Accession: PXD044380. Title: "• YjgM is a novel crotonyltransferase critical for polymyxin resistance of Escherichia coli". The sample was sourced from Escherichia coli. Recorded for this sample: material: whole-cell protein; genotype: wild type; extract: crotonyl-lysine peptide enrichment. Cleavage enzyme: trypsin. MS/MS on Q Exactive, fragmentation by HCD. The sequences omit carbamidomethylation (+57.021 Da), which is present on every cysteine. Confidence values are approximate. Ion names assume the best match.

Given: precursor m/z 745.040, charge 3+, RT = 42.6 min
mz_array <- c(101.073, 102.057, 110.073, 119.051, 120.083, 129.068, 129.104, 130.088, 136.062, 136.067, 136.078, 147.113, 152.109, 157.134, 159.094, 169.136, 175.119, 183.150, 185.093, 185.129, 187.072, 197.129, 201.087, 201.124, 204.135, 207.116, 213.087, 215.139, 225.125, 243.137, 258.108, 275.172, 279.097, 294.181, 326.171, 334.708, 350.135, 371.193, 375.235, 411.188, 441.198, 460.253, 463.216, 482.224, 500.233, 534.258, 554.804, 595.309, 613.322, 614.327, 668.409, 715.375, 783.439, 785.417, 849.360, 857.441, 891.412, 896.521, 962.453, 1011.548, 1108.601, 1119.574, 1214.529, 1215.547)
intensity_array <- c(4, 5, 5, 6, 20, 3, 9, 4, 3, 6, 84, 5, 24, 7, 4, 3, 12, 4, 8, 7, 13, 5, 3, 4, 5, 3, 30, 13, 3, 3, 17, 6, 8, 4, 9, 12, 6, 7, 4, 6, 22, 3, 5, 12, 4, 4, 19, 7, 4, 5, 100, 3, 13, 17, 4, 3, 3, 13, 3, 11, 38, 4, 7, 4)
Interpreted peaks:
y1 +R	175.119
y3 +TV	375.235
y5 +PK(cr)	668.409
y5^2	334.708
y6 +D	783.439
y7 +L	896.521
y8 +D	1011.548
y9 +P	1108.601
y9^2	554.804
b2 +EI	243.137
b5 +GEA	500.233
b6 +L	613.322
b8 +YD	891.412
b9 +A	962.453
b2-H2O	225.125
b4-H2O	411.188
b5-H2O	482.224
b6-H2O	595.309
a2	215.139
int. AL-CO	157.134
int. PD-CO	185.093
int. AL	185.129
int. GE	187.072
int. EA	201.087
int. TV	201.124
int. PD	213.087
int. GEA	258.108
int. YD	279.097
int. PK(cr)	294.181
int. PDL	326.171
int. YDA	350.135
int. IGEA	371.193
int. PDLD	441.198
int. ALYD	463.216
immonium Y	136.078
Putative peptide: EIGEALYDAYPDLDPK(cr)TVR (prob. 0.99)
Calculated mass: 2232.0950 Da; Share of listed intensity explained: 74%; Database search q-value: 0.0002; Protein match: Protein IscX (iscX, P0C0M0); Residues: 10-28